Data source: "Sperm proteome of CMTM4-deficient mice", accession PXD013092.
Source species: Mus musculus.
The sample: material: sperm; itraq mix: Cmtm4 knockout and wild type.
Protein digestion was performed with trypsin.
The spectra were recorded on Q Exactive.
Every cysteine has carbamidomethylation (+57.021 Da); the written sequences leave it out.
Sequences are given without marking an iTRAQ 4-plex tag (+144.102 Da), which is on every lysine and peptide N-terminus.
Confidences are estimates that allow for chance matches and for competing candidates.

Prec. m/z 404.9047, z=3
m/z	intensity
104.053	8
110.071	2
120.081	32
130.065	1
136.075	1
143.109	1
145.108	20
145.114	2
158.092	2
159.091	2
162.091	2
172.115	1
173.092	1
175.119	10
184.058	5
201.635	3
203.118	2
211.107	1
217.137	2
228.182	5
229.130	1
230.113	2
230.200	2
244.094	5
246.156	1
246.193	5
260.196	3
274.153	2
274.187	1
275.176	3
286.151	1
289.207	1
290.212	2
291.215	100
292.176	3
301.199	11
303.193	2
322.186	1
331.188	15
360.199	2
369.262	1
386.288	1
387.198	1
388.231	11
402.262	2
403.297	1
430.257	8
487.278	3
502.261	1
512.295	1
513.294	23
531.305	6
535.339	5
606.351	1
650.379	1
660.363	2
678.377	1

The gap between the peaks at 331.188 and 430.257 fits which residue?
Measured gap 99.069 versus residue mass 99.068: a match to valine (V).

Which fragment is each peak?
291.22 = y1 | 535.34 = y3 | 331.19 = b1 | 430.26 = b2 | 531.31 = b3 | 678.38 = b4 | 274.19 = y1-17 | 386.29 = y2-18 | 513.29 = b3-18 | 660.36 = b4-18 | 303.19 = a1 | 402.26 = a2 | 650.38 = a4 | 104.05 = imm. M | 120.08 = imm. F | 159.09 = imm. W | 145.11 = intact tag

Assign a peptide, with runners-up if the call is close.
WVTFMLK (confidence 0.90)

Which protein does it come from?
Myoferlin (Myof, Q69ZN7), residues 357 to 363.